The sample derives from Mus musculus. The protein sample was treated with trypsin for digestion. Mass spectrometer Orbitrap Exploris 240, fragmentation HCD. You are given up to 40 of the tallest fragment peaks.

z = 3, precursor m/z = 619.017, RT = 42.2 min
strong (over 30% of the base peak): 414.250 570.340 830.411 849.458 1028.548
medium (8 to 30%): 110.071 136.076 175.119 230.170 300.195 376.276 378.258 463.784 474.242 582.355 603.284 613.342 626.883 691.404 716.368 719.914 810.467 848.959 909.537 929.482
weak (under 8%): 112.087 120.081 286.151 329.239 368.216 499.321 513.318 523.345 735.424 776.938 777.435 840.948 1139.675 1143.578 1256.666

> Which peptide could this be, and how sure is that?
* (+229.16)-VNRIDVVNLEGNQR	0.99

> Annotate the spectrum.
175.12 is y1 | 474.24 is y4 | 603.28 is y5 | 716.37 is y6 | 830.41 is y7 | 929.48 is y8 | 1028.55 is y9 | 1143.58 is y10 | 1256.67 is y11 | 329.24 is b1 | 300.20 is b3²⁺ | 414.25 is b5²⁺ | 463.78 is b6²⁺ | 513.32 is b7²⁺ | 1139.68 is b8 | 570.34 is b8²⁺ | 626.88 is b9²⁺ | 691.40 is b10²⁺ | 719.91 is b11²⁺ | 776.94 is b12²⁺ | 286.15 is y2-NH3 | 582.36 is b3-NH3 | 810.47 is b5-NH3 | 909.54 is b6-NH3 | 613.34 is precursor-NH3³⁺ | 112.09 is R-NH3 immonium | 230.17 is tag ion | 777.44 is b12²⁺ iso1

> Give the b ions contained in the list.
b1, b3, b5, b6, b7, b8, b9, b10, b11 and b12.

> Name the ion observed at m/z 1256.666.
m/z 1256.666 represents y11, namely the last 11 residues (IDVVNLEGNQR), charge 1+.

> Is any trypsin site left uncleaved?
1 in total, after R3.